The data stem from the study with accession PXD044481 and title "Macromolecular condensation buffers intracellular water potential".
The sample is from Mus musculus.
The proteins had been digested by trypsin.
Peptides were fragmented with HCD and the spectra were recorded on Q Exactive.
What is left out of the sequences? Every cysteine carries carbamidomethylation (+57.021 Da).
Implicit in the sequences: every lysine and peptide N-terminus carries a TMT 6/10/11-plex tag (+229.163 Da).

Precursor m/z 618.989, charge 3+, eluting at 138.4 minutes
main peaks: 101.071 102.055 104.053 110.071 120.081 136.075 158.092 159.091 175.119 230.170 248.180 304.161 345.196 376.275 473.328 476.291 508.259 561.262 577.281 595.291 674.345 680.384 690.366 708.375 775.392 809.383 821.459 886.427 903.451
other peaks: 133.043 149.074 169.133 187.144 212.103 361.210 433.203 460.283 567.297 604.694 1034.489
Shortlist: {"DYSLIMQTLQEER": 0.99}
Modified residues: only the fixed ones
Chemical formula: C77[13C]4H132N19[15N]O27S
Matched intensity: 62%
Cleavages seen: 12 of 12
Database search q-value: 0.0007
Protein's organism: Mus musculus
Precursor neutral mass: 1853.945 Da
Order taken from the database: none
Matched peaks:
y1 +R	175.119
y2 +E	304.161
y3 +E	433.203
y4 +Q	561.262
y5 +L	674.345
y6 +T	775.392
y7 +Q	903.451
y8 +M	1034.489
b1 +D	345.196
b2 +Y	508.259
b3 +S	595.291
b4 +L	708.375
b5 +I	821.459
y1-17	158.092
y7-17	886.427
b3-18	577.281
b4-18	690.366
a3	567.297
a4	680.384
Q immonium	101.071
E immonium	102.055
M immonium	104.053
Y immonium	136.075
intact tag	230.170